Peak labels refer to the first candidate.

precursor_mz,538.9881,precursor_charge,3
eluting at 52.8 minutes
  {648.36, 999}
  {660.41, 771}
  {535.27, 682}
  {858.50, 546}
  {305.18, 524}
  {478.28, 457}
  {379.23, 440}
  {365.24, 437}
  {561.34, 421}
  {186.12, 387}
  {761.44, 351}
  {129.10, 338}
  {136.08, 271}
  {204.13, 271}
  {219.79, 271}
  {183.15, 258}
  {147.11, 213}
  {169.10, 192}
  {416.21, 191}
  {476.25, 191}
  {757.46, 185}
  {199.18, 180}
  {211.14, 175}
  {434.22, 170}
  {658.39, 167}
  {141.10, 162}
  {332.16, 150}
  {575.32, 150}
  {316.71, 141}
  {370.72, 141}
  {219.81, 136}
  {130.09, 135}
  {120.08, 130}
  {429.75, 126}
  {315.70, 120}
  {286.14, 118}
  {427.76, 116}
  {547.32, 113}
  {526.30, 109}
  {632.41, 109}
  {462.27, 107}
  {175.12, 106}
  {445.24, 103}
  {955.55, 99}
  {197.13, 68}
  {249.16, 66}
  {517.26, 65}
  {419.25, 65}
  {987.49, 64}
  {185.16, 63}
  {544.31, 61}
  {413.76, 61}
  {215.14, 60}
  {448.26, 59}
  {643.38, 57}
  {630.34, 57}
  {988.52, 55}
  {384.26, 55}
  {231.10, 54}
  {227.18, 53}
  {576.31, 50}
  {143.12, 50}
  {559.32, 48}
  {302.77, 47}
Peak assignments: y1-H2O at 129.10; y1-NH3 at 130.09; imm Y at 136.08; y1 at 147.11; int(PI-CO) at 183.15; y2-H2O at 186.12; int(VP) at 197.13; int(IL-CO) at 199.18; y2 at 204.13; int(PI) at 211.14; int(LT) at 215.14; int(IL) at 227.18; int(TE) at 231.10; a2 at 249.16; y3 at 305.18; b6-NH3^2 at 370.72; b6^2 at 379.23; int(K(cam)VV) at 384.26; y4-H2O at 416.21; b7-NH3^2 at 419.25; b7^2 at 427.76; y8^2 at 429.75; y4 at 434.22; int(YK(cam)V) at 448.26; b3 at 462.27; y9^2 at 478.28; y5-H2O at 517.26; y5 at 535.27; b4-NH3 at 544.31; int(YK(cam)VV) at 547.32; b4 at 561.34; y6-H2O at 630.34; a5 at 632.41; b5-NH3 at 643.38; y6 at 648.36; b5 at 660.41; b6 at 757.46; y7 at 761.44; y8 at 858.50; y9 at 955.55
Candidate: IYK(cam)VVPPILTETGK
How sure: 50%
Next best: (cam)-IYKVVPPILTETGK (20%)
Too few site-determining ions to place the modification firmly.

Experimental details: This sample is of Drosophila melanogaster origin. Experimental condition: material: flight muscle. Peptides were produced with trypsin as the protease. Precursors were fragmented using HCD; instrument: Q Exactive HF.